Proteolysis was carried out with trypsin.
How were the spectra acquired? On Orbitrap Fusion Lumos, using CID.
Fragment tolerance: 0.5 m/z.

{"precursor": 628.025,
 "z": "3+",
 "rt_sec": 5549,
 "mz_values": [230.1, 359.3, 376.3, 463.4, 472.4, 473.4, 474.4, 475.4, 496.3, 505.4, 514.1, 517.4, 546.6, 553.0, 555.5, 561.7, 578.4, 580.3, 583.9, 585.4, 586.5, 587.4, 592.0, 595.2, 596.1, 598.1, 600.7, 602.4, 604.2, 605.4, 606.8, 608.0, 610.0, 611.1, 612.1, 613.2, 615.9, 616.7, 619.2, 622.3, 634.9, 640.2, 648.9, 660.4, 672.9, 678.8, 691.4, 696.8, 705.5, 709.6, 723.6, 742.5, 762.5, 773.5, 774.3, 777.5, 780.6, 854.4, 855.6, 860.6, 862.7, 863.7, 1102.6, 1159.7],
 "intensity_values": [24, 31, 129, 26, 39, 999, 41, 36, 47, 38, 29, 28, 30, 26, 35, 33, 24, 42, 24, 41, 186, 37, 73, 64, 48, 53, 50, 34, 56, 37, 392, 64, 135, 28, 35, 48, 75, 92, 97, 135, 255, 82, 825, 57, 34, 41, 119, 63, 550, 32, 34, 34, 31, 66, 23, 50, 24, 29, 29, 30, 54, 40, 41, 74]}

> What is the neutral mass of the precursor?
1881.053 Da, found by subtracting 1.00728 from the m/z and multiplying the difference by 3.

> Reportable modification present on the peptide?
Yes, it bears a TMT 6/10/11-plex tag on the N-terminus and a TMT 6/10/11-plex tag on K13.

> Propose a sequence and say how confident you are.
(tmt)-EMGLLSQNGHIPK(tmt)
Estimated confidence: high, 99%

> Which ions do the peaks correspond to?
m/z 376.3: y1
m/z 473.4: y2
m/z 474.4: y2+i
m/z 555.5: y8²⁺
m/z 580.3: b9²⁺
m/z 586.5: y3
m/z 587.4: y3+i
m/z 612.1: y9²⁺
m/z 622.3: prec-H2O³⁺
m/z 640.2: b10-H2O²⁺ or b10-NH3²⁺
m/z 648.9: b10²⁺
m/z 660.4: b4
m/z 705.5: b11²⁺ or y4-H2O
m/z 723.6: y4
m/z 773.5: b5
m/z 774.3: b5+i
m/z 780.6: y5
m/z 860.6: b6
m/z 1102.6: b8
m/z 1159.7: b9

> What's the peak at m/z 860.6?
At m/z 860.6 the ion is b6, which denotes the first 6 residues (EMGLLS), charge 1+.

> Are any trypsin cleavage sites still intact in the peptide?
There are none.

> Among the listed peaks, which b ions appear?
b4, b5, b6, b8, b9 and b10.